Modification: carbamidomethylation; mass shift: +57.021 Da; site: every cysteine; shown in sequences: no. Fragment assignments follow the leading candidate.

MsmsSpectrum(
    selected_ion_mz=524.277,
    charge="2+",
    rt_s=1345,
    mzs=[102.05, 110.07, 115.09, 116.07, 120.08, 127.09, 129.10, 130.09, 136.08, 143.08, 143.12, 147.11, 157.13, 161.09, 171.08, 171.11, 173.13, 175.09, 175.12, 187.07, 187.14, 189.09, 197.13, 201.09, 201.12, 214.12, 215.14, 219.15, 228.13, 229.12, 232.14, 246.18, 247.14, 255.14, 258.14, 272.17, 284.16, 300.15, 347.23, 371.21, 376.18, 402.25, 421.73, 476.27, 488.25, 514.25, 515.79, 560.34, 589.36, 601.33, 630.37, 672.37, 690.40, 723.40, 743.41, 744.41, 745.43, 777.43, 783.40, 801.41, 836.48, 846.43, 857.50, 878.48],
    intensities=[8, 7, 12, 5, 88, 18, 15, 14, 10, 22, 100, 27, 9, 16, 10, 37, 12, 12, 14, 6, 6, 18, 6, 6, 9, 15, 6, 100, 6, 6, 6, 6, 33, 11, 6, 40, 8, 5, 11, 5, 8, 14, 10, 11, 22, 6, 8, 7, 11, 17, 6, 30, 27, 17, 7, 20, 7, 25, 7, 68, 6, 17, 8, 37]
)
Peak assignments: 219.15: a2, 120.08: imm(F), 801.41: y7, 272.17: y2, 247.14: b2, 672.37: y6, 488.25: y4, 601.33: y5, 175.12: y1, 255.14: y2-NH3, 102.05: imm(E), 376.18: b3, 783.40: y7-H2O, 300.15: int(VEA)
Possible sequences: {"FVEALSEPR": "very strong"}
PTMs: none
Calculated mass: 1046.5397 Da
Matched intensity: 39%
Bond coverage: 6 of 8
Observed mass: 1046.539 Da
Stretches of unproven order: F1-V2, S6-E7

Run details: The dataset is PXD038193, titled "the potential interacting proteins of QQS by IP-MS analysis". Organism(s): Arabidopsis thaliana. Sample conditions: material: anthers; time: flower stage 12-15; genotype: QQS overexpression (35S:QQS-Flag); extract: anti-FLAG immunoprecipitation. Digestion was done with trypsin. The peptide ions were fragmented by HCD; the mass spectrometer was LTQ.